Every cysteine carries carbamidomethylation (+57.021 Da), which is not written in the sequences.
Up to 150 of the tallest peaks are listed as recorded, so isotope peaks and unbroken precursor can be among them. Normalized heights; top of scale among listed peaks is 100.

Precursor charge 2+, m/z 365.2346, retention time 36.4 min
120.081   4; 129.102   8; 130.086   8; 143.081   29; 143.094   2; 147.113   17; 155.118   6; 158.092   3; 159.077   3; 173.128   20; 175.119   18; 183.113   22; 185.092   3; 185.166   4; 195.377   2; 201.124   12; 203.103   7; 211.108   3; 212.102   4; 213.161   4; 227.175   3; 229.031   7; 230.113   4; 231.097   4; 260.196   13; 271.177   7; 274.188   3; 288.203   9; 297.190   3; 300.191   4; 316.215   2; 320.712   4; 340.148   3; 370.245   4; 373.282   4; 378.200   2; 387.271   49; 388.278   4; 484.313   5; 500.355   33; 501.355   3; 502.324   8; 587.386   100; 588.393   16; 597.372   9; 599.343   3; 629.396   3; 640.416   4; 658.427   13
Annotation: 175.119 -> y(1) | 288.203 -> y(2) | 387.271 -> y(3) | 500.355 -> y(4) | 587.386 -> y(5) | 658.427 -> y(6) | 143.081 -> b(2) | 230.113 -> b(3) | 158.092 -> y(1)-NH3 | 271.177 -> y(2)-NH3 | 370.245 -> y(3)-NH3 | 640.416 -> y(6)-H2O | 320.712 -> y(6)-H2O^2 | 212.102 -> b(3)-H2O | 159.077 -> internal AS | 173.128 -> internal SI-CO | 183.113 -> internal SI-H2O | 185.166 -> internal IV-CO | 201.124 -> internal SI | 213.161 -> internal IV | 300.191 -> internal SIV | 388.278 -> y(3)+i | 501.355 -> y(4)+i | 588.393 -> y(5)+i
Best candidate: AASIVLR
P(correct): 0.98
Mods: none
Calculated monoisotopic mass: 728.4545 Da
Precursor mass error: +0.2 ppm
Share of listed intensity explained: 74%
Cleavages seen: 6 of 6
Observed mass: 728.455 Da

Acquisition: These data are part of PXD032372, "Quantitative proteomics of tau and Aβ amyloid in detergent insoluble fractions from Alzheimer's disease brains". Sample organism: Homo sapiens. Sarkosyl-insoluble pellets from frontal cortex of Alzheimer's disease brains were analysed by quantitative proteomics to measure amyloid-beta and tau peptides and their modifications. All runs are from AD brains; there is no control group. Proteins were cut into peptides with trypsin. Mass spectrometer: Orbitrap Eclipse. Fragmentation method: HCD.